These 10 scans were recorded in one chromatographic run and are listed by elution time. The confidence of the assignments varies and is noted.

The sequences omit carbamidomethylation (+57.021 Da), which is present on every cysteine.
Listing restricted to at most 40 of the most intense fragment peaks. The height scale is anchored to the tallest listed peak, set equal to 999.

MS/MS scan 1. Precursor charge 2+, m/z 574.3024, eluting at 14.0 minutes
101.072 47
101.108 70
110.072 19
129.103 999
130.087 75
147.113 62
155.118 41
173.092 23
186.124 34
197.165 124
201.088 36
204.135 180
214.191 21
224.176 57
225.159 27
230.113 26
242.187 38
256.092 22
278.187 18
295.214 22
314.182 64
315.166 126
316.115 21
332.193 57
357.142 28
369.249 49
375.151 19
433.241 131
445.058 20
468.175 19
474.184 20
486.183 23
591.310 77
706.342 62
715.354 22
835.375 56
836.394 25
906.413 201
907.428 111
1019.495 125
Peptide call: KLAEDSATQGK
Match confidence: confident, 99%
Peak annotations:
- Q immonium, 101.07
- a1, 101.11
- y1-H2O, 129.10
- y1-NH3, 130.09
- y1, 147.11
- int. AT, 173.09
- y2-H2O, 186.12
- int. AE, 201.09
- y2, 204.14
- a2, 214.19
- b2-H2O, 224.18
- b2-NH3, 225.16
- int. TQ, 230.11
- b2, 242.19
- b3-H2O, 295.21
- y3-H2O, 314.18
- y3-NH3, 315.17
- int. AED, 316.12
- y3, 332.19
- int. DSAT, 375.15
- y4, 433.24
- y6, 591.31
- y7, 706.34
- b7, 715.35
- y8, 835.38
- y9, 906.41
- y10, 1019.50

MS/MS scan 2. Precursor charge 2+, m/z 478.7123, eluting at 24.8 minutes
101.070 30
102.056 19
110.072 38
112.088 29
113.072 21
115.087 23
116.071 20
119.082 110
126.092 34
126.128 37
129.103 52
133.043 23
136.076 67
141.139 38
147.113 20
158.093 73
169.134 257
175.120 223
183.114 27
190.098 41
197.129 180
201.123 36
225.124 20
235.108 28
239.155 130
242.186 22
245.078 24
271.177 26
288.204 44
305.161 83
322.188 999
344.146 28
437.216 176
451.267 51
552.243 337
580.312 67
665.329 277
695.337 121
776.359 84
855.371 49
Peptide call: TCDEYIR
Match confidence: confident, 99%
Peak annotations:
- E immonium, 102.06
- R-NH3 immonium, 112.09
- C(cam) immonium, 133.04
- Y immonium, 136.08
- y1-NH3, 158.09
- y1, 175.12
- y2-NH3, 271.18
- y2, 288.20
- y3, 451.27
- y4, 580.31
- y5, 695.34
- y6, 855.37

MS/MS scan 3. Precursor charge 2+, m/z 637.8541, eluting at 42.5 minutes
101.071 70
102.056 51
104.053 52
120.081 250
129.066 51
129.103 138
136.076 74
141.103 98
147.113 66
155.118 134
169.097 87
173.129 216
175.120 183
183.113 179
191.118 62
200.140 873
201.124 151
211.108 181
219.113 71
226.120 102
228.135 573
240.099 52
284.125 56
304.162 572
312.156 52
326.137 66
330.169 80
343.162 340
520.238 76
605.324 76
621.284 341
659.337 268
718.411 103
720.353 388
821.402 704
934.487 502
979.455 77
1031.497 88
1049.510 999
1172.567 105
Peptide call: SLEQVISAQTAK
Match confidence: probable, 90%
Peak annotations:
- Q immonium, 101.07
- E immonium, 102.06
- y1-H2O, 129.10
- y1, 147.11
- a2, 173.13
- b2-H2O, 183.11
- y2-H2O, 200.14
- b2, 201.12
- b3-H2O, 312.16
- b3, 330.17
- y6, 605.32
- y7, 718.41
Looks chimeric with: NLDLTVTTDER [z=2] - y1 175.12, b2 228.14, y2 304.16, b3 343.16, y4 520.24, y5 621.28, y6 720.35, y7 821.40, y8 934.49, y9 1049.51

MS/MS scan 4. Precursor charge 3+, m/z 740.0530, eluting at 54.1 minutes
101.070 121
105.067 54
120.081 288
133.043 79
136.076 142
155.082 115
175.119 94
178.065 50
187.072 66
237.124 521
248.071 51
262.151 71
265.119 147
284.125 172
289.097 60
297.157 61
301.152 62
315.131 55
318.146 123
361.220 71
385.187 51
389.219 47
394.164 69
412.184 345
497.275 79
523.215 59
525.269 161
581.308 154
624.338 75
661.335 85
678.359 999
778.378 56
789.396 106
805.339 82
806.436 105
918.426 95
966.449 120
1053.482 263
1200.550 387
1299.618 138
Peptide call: IASNSSGTVTLPAQIVVCESGK
Match confidence: possible, 60%
Peak annotations:
- Q immonium, 101.07
- C(cam) immonium, 133.04
- y7, 778.38

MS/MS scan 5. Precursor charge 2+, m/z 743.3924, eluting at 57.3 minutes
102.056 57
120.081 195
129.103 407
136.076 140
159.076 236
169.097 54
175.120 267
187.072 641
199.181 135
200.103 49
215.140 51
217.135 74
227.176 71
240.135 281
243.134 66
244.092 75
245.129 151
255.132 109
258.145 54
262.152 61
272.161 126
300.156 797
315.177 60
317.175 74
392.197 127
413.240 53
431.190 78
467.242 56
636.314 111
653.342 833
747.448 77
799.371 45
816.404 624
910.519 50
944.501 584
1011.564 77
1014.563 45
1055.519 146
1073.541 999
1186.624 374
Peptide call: DALIEKYPFFSR
Match confidence: confident, 99%
Peak annotations:
- E immonium, 102.06
- F immonium, 120.08
- Y immonium, 136.08
- a2, 159.08
- y1, 175.12
- b2, 187.07
- int. LI-CO, 199.18
- int. IE-CO, 215.14
- int. PF-CO, 217.14
- int. LI, 227.18
- int. EK-H2O, 240.14
- int. IE, 243.13
- int. PF, 245.13
- int. EK, 258.15
- y2, 262.15
- a3, 272.16
- b3, 300.16
- y3-NH3, 392.20
- b4, 413.24
- y5-NH3, 636.31
- y5, 653.34
- y6, 816.40
- y7, 944.50
- y8, 1073.54
- y9, 1186.62

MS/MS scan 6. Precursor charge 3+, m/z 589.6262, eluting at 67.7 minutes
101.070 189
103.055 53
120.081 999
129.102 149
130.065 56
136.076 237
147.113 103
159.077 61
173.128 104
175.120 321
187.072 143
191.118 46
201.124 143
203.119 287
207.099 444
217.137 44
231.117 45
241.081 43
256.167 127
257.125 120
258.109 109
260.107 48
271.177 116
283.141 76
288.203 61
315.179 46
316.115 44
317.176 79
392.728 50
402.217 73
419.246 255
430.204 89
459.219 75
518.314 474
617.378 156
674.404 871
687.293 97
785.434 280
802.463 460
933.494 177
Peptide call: AGEESAAAFMQGVVMIR
Match confidence: confident, 99%
Peak annotations:
- a2, 101.07
- F immonium, 120.08
- int. SA, 159.08
- y1, 175.12
- int. GE, 187.07
- int. VM, 231.12
- int. GVV, 256.17
- b3, 258.11
- int. MQ, 260.11
- y2-NH3, 271.18
- y2, 288.20
- int. GEE, 316.12
- y3-NH3, 402.22
- y3, 419.25
- y4, 518.31
- y5, 617.38
- y6, 674.40
- b8, 687.29
- y7-NH3, 785.43
- y7, 802.46
- y8, 933.49

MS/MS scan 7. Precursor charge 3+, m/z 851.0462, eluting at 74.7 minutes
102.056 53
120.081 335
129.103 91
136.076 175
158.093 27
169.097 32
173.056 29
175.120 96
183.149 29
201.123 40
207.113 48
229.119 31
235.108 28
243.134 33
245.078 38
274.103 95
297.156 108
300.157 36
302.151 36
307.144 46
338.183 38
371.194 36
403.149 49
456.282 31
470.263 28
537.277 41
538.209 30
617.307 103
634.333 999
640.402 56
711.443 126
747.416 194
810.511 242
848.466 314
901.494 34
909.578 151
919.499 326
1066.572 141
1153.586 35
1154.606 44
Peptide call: NPNTYNDDITYEIAFLEACCK
Match confidence: possible, 60%
Peak annotations:
- E immonium, 102.06
- F immonium, 120.08
- y1-H2O, 129.10
- Y immonium, 136.08
- y2, 307.14
- y4, 538.21
Looks chimeric with: KVLDALAVVTGDESSFATLPAQYR [z=3] - y1 175.12, y2 338.18, b4 456.28, y4 537.28, y5 634.33, b6 640.40, b7 711.44, y6 747.42, b8 810.51, y7 848.47, b9 909.58, y8 919.50, y9 1066.57

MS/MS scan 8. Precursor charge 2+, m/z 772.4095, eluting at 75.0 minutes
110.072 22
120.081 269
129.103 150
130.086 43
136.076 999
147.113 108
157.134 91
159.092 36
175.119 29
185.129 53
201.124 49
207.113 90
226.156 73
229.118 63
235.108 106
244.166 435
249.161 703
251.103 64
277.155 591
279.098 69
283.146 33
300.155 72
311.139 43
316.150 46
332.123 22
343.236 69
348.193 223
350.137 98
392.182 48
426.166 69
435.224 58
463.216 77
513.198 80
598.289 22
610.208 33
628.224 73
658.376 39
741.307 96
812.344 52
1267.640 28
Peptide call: LYALDYFSDIVPK
Match confidence: confident, 99%
Peak annotations:
- F immonium, 120.08
- y1-H2O, 129.10
- y1-NH3, 130.09
- Y immonium, 136.08
- y1, 147.11
- int. AL-CO, 157.13
- int. AL, 185.13
- int. LD-CO, 201.12
- int. YA-CO, 207.11
- y2-H2O, 226.16
- int. LD, 229.12
- int. YA, 235.11
- y2, 244.17
- a2, 249.16
- int. DY-CO, 251.10
- b2, 277.16
- int. DY, 279.10
- int. YF-CO, 283.15
- int. ALD, 300.16
- int. YF, 311.14
- int. SDI, 316.15
- int. FSD-H2O, 332.12
- y3, 343.24
- b3, 348.19
- int. FSD, 350.14
- int. LDY, 392.18
- int. DYF, 426.17
- int. DYFS, 513.20
- y6, 658.38

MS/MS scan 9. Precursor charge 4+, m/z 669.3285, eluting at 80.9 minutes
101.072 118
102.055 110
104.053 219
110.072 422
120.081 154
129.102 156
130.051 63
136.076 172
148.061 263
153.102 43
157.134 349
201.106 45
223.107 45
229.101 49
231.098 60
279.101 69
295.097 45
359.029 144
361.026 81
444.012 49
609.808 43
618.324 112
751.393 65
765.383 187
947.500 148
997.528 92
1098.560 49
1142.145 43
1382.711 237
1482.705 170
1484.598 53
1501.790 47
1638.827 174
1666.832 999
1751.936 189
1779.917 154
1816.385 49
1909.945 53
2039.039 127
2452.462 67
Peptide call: AITLRPETDTHFFHIIMPM(+15.99)QME
Match confidence: unlikely, 35%
Lower-ranked matches: AITLRPETDTHFFHIIM(+15.99)PMQME (unlikely, 35%); AITLRPETDTHFFHIIMPMQM(+15.99)E (unlikely, 15%)
These differ only in where the modification sits.
Peak annotations (first sequence):
- Q immonium, 101.07
- E immonium, 102.06
- M immonium, 104.05
- H immonium, 110.07
- F immonium, 120.08
- y1-H2O, 130.05
- y1, 148.06
- a2, 157.13
- int. MP-CO, 201.11
- int. MP, 229.10
- int. ET, 231.10
- y2, 279.10
- b11-NH3^2, 609.81
- b11^2, 618.32
- b13^2, 765.38
- b9, 997.53
- b10, 1098.56
- b12, 1382.71
- a14, 1638.83
- b14, 1666.83
- b15, 1779.92

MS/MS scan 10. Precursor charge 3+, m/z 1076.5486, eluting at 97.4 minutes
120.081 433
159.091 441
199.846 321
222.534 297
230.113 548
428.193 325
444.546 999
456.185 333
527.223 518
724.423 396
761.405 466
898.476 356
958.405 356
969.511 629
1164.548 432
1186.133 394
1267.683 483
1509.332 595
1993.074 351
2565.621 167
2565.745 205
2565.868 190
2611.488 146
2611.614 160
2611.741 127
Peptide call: QTGWAMLASNSVQEVMDLAIIAHTATLEAR
Match confidence: possible, 60%
Peak annotations:
- W immonium, 159.09
- b2, 230.11
- b4-NH3, 456.19
- b5-NH3, 527.22
- y7, 761.41
- y8, 898.48
- y9, 969.51

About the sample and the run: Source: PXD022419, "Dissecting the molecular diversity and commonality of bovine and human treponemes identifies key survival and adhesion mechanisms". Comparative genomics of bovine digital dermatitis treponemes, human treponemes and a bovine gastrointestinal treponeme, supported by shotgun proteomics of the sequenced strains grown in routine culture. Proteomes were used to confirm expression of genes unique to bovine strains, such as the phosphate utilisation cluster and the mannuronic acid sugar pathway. Recorded for this sample: material: cell pellet. Digestion protease: trypsin. Instrument for these spectra: Q Exactive.